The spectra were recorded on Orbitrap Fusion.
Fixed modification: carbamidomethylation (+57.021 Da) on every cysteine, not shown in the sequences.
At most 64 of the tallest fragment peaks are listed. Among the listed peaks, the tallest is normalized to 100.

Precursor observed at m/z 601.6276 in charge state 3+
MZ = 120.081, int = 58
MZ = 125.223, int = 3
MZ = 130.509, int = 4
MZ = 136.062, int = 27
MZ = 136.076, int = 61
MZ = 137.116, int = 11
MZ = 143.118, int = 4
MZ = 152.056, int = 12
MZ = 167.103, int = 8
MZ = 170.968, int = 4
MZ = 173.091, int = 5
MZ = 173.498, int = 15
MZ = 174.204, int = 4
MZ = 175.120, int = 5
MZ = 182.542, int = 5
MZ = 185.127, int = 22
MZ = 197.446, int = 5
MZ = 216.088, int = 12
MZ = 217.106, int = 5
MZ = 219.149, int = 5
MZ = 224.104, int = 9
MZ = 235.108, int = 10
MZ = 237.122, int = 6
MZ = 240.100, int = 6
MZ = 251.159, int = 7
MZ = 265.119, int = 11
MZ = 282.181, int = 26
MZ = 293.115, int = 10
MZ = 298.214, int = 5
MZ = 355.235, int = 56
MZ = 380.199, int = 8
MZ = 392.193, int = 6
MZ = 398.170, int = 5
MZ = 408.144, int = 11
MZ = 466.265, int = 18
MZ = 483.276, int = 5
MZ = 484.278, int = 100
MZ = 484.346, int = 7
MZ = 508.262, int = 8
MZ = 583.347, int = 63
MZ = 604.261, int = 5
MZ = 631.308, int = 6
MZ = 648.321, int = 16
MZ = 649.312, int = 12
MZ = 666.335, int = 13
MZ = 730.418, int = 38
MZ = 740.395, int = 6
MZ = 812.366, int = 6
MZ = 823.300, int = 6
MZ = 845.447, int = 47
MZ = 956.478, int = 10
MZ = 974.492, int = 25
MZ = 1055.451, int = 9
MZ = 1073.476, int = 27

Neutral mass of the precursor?
(m/z − 1.00728) × 3 = 1801.861 Da.

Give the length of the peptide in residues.
15 residues long.

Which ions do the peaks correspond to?
185.127 [y1], 298.214 [y2], 355.235 [y3], 484.278 [y4], 583.347 [y5], 730.418 [y6], 845.447 [y7], 974.492 [y8], 648.321 [y11(2+)], 251.159 [b2], 380.199 [b3], 508.262 [b4], 666.335 [b6], 1073.476 [b9], 466.265 [y4-H2O], 956.478 [y8-H2O], 649.312 [b6-NH3], 812.366 [b7-NH3], 1055.451 [b9-H2O], 237.122 [internal TY-CO], 265.119 [internal TY], 293.115 [internal YE], 408.144 [internal YED], 120.081 [immonium F], 136.076 [immonium Y]

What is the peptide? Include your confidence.
NK[+8.0142]EQGTYEDFVEGLR[+10.0083]
Posterior probability: 99%

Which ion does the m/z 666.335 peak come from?
That peak, m/z 666.335, is b6: the first 6 residues (NKEQGT), charge 1+.

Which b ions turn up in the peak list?
b2, b3, b4, b6 and b9.